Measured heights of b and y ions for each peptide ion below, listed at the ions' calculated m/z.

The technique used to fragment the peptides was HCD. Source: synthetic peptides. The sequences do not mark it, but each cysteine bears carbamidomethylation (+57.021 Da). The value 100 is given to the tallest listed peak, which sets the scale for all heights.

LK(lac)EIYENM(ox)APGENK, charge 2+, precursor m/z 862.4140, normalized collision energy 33
147.113 (rel. int. 21.1) y1
261.156 (rel. int. 14.5) y2
314.207 (rel. int. 66.4) b2
443.250 (rel. int. 70.9) b3
447.220 (rel. int. 7.1) y4
544.273 (rel. int. 100.0) y5
556.334 (rel. int. 5.8) b4
615.310 (rel. int. 21.4) y6
805.872 (rel. int. 2.4) y13++
848.440 (rel. int. 3.6) b6
876.388 (rel. int. 12.2) y8
962.483 (rel. int. 7.1) b7
1005.431 (rel. int. 12.5) y9
1109.518 (rel. int. 3.9) b8
1168.494 (rel. int. 22.8) y10
1281.578 (rel. int. 11.8) y11
1410.621 (rel. int. 14.5) y12

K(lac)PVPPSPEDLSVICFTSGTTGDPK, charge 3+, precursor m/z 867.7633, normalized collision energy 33
147.113 (rel. int. 100.0) y1
244.166 (rel. int. 38.8) y2
298.176 (rel. int. 52.9) b2
359.193 (rel. int. 45.6) y3
618.309 (rel. int. 69.6) y6
675.331 (rel. int. 39.6) y7
762.363 (rel. int. 41.3) y8
869.940 (rel. int. 36.0) b15++
920.464 (rel. int. 29.6) b16++
1738.872 (rel. int. 39.5) b15

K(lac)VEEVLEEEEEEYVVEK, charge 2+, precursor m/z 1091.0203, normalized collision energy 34
147.113 (rel. int. 64.2) y1
300.192 (rel. int. 100.0) b2
375.224 (rel. int. 39.5) y3
429.234 (rel. int. 58.2) b3
474.292 (rel. int. 32.9) y4

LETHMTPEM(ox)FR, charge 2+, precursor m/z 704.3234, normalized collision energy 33
175.119 (rel. int. 25.2) y1
243.134 (rel. int. 30.2) b2
322.187 (rel. int. 7.9) y2
344.182 (rel. int. 5.3) b3
348.163 (rel. int. 2.8) y5++
469.223 (rel. int. 4.8) y3
481.241 (rel. int. 36.5) b4
532.736 (rel. int. 47.0) y8++
583.260 (rel. int. 27.4) y9++
598.265 (rel. int. 4.2) y4
612.281 (rel. int. 31.0) b5
647.781 (rel. int. 4.3) y10++
695.318 (rel. int. 90.9) y5
713.329 (rel. int. 15.7) b6
796.366 (rel. int. 86.1) y6
927.406 (rel. int. 100.0) y7
939.424 (rel. int. 3.8) b8
1064.465 (rel. int. 16.0) y8
1165.513 (rel. int. 9.2) y9

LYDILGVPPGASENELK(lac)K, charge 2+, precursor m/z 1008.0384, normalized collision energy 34
147.113 (rel. int. 7.6) y1
277.155 (rel. int. 6.9) b2
347.229 (rel. int. 5.9) y2
392.182 (rel. int. 26.5) b3
505.266 (rel. int. 5.6) b4
572.796 (rel. int. 2.8) y10++
621.322 (rel. int. 9.4) y11++
675.371 (rel. int. 3.2) b6
703.398 (rel. int. 3.8) y5
990.510 (rel. int. 3.4) y8
1047.532 (rel. int. 7.6) y9
1144.584 (rel. int. 12.4) y10
1241.637 (rel. int. 100.0) y11
1397.727 (rel. int. 6.0) y13

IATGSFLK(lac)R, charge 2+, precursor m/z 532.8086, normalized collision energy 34
175.119 (rel. int. 13.0) y1
185.128 (rel. int. 31.7) b2
286.176 (rel. int. 2.7) b3
318.197 (rel. int. 2.5) y4++
343.198 (rel. int. 0.5) b4
361.713 (rel. int. 1.4) y5++
375.235 (rel. int. 12.2) y2
430.230 (rel. int. 0.4) b5
440.748 (rel. int. 1.5) y7++
488.319 (rel. int. 21.9) y3
577.298 (rel. int. 0.3) b6
635.388 (rel. int. 22.8) y4
722.420 (rel. int. 26.0) y5
779.441 (rel. int. 49.2) y6
880.489 (rel. int. 100.0) y7
951.526 (rel. int. 46.8) y8

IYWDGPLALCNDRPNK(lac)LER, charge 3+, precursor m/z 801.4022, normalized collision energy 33
175.119 (rel. int. 36.0) y1
277.155 (rel. int. 34.2) b2
304.162 (rel. int. 3.0) y2
417.246 (rel. int. 2.5) y3
463.234 (rel. int. 2.5) b3
492.783 (rel. int. 28.2) y7++
550.296 (rel. int. 2.1) y8++
578.261 (rel. int. 2.4) b4
607.318 (rel. int. 4.8) y9++
617.362 (rel. int. 2.5) y4
635.282 (rel. int. 2.5) b5
828.457 (rel. int. 25.9) y6
912.973 (rel. int. 100.0) y15++
984.559 (rel. int. 24.9) y7
1099.585 (rel. int. 1.2) y8

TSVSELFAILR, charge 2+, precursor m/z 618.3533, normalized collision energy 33
175.119 (rel. int. 15.2) y1
189.087 (rel. int. 22.4) b2
288.155 (rel. int. 4.4) b3
288.203 (rel. int. 5.4) y2
401.287 (rel. int. 5.8) y3
472.324 (rel. int. 15.2) y4
619.393 (rel. int. 35.8) y5
732.477 (rel. int. 33.6) y6
835.420 (rel. int. 2.7) b8
861.519 (rel. int. 29.9) y7
948.551 (rel. int. 100.0) y8
1047.620 (rel. int. 30.0) y9
1134.652 (rel. int. 4.8) y10

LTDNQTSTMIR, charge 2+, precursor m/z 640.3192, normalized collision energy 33
175.119 (rel. int. 28.9) y1
215.139 (rel. int. 25.7) b2
288.203 (rel. int. 14.3) y2
304.165 (rel. int. 1.2) y5++
330.166 (rel. int. 5.7) b3
419.243 (rel. int. 13.0) y3
444.209 (rel. int. 8.0) b4
475.740 (rel. int. 1.6) y8++
520.291 (rel. int. 17.7) y4
572.267 (rel. int. 4.9) b5
607.323 (rel. int. 63.2) y5
708.371 (rel. int. 100.0) y6
836.429 (rel. int. 33.8) y7
950.472 (rel. int. 42.9) y8
1065.499 (rel. int. 84.9) y9
1166.547 (rel. int. 25.2) y10

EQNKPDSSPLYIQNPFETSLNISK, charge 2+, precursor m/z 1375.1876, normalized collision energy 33
147.113 (rel. int. 9.9) y1
234.145 (rel. int. 33.4) y2
258.108 (rel. int. 22.5) b2
347.229 (rel. int. 11.3) y3
461.272 (rel. int. 42.3) y4
574.356 (rel. int. 22.2) y5
661.388 (rel. int. 13.9) y6
712.326 (rel. int. 14.3) b6
762.436 (rel. int. 38.7) y7
886.390 (rel. int. 25.7) b8
1135.599 (rel. int. 100.0) y10
1249.642 (rel. int. 20.5) y11
1259.590 (rel. int. 15.6) b11
1614.776 (rel. int. 23.1) b14
1653.848 (rel. int. 15.7) y14